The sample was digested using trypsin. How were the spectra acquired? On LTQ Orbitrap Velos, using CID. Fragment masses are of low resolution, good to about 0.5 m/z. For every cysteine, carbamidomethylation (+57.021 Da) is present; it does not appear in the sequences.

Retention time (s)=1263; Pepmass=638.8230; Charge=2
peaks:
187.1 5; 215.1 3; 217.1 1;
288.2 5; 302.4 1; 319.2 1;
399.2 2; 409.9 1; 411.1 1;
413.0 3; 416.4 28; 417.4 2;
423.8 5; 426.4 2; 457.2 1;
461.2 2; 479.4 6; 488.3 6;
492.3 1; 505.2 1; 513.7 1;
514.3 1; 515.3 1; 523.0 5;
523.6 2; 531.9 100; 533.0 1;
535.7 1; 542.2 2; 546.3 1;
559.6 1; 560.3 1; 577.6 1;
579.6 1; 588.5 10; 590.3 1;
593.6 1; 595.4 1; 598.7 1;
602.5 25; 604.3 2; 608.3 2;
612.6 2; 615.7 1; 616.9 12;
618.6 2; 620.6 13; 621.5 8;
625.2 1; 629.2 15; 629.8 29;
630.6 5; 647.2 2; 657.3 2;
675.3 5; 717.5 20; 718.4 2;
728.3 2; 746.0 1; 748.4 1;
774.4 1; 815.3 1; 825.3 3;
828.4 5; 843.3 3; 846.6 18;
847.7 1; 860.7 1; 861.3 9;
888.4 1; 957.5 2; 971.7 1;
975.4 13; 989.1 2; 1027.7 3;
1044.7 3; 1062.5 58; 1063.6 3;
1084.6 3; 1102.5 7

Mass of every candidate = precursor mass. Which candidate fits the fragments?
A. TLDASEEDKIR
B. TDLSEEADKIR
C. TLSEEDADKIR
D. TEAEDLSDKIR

Answer C: TLSEEDADKIR. Series b and y, matched ions: 12 for A, 13 for B, 19 for C and 15 for D.

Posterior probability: 99%
Peak labels: 187.1 a2 | 215.1 b2 | 288.2 y2 | 416.4 y3 | 417.4 y3 M+1 | 423.8 y7++ | 488.3 y8++ | 531.9 y9++ | 588.5 y10++ | 602.5 y5 | 629.8 parent-H2O++ | 647.2 a6 | 657.3 b6-H2O | 675.3 b6 | 717.5 y6 | 718.4 y6 M+1 | 728.3 b7-H2O | 828.4 y7-H2O | 843.3 b8-H2O | 846.6 y7 | 847.7 y7 M+1 | 861.3 b8 | 957.5 y8-H2O | 975.4 y8 | 1044.7 y9-H2O | 1062.5 y9 | 1063.6 y9 M+1 | 1084.6 b10-H2O | 1102.5 b10